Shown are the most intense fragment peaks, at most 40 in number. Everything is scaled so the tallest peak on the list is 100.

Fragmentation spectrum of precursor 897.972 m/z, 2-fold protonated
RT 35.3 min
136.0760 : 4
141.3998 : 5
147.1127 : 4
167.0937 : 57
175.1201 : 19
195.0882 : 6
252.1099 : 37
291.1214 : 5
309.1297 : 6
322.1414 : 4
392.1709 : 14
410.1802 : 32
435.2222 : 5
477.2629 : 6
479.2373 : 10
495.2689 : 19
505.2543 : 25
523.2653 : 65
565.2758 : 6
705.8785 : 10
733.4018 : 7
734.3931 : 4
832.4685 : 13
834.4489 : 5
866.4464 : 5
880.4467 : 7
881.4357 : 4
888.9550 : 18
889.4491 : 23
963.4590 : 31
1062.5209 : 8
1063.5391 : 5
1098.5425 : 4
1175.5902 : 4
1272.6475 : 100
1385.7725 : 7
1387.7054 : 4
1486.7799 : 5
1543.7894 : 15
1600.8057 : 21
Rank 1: H(cam)GGTIPIVPTAEFQDR, probability 65%; or (cam)-HGGTIPIVPTAEFQDR, probability 20%
These differ only in where the modification sits.
Source protein: Glutamate dehydrogenase 1, mitochondrial (GLUD1, P00367); Residues: 481-496; Precursor neutral mass: 1793.929 Da
Interpreted peaks (first sequence): a1 at 167.09, y1 at 175.12, b2 at 252.11, b3-H2O at 291.12, b3 at 309.13, b4-H2O at 392.17, b4 at 410.18, a5 at 495.27, b5-H2O at 505.25, b5 at 523.27, y4 at 565.28, b7 at 733.40, b8 at 832.47, prec-H2O++ at 888.96, prec-NH3++ at 889.45, y8 at 963.46, y9 at 1062.52, y10 at 1175.59, y11 at 1272.65, y13 at 1486.78, y14 at 1543.79, y15 at 1600.81

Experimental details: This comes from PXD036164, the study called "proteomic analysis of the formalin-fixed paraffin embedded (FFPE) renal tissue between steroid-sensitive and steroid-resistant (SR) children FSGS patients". Species of origin: Homo sapiens. Conditions of this sample: material: kidney biopsy, formalin-fixed paraffin-embedded; clinical group: focal segmental glomerulosclerosis (children). Proteins were digested with trypsin. Instrument: Q Exactive HF; fragmentation: HCD.